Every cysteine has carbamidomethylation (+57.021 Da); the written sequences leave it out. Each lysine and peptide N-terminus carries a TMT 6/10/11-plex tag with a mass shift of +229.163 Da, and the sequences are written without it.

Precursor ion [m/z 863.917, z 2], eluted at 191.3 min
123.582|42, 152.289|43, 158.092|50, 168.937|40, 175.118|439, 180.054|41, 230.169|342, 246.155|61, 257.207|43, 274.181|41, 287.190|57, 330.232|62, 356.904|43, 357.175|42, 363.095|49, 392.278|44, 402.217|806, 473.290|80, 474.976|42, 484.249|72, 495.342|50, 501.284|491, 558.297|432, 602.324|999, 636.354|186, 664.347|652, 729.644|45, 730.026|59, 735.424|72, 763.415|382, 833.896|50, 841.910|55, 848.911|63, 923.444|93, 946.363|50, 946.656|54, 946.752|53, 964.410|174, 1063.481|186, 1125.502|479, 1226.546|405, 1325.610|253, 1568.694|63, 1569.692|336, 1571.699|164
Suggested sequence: GDVYVCSDTPSAAR - 99%
Modified residues: only the fixed ones | Molecular formula: C69[13C]4H116N19[15N]O26S | Theoretical neutral mass: 1725.8195 Da | Explained intensity: 77% | Organism: Chlamydomonas reinhardtii | Residues whose order the peaks leave open: S7-D8, P10-A12
Peak labels: 175.118: y1; 246.155: y2; 602.324: y6; 964.410: y9; 1063.481: y10; 1325.610: y12; 287.190: b1; 402.217: b2; 501.284: b3; 664.347: b4; 763.415: b5; 923.444: b6; 1125.502: b8; 1226.546: b9; 158.092: y1-NH3; 484.249: y5-NH3; 473.290: a3; 636.354: a4; 735.424: a5; 357.175: int TPSA; 363.095: int CSD; 230.169: cleaved tag

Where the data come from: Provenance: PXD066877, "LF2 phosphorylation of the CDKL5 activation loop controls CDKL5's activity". Biological source: Chlamydomonas reinhardtii. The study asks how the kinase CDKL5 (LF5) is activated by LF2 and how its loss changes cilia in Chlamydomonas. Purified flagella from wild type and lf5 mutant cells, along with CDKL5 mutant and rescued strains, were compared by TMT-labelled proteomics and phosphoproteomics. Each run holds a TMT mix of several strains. Recorded for this sample: method: TMT 6-plex, Q Exactive Plus. Enzyme used for proteolysis: trypsin. The fragments were produced by HCD.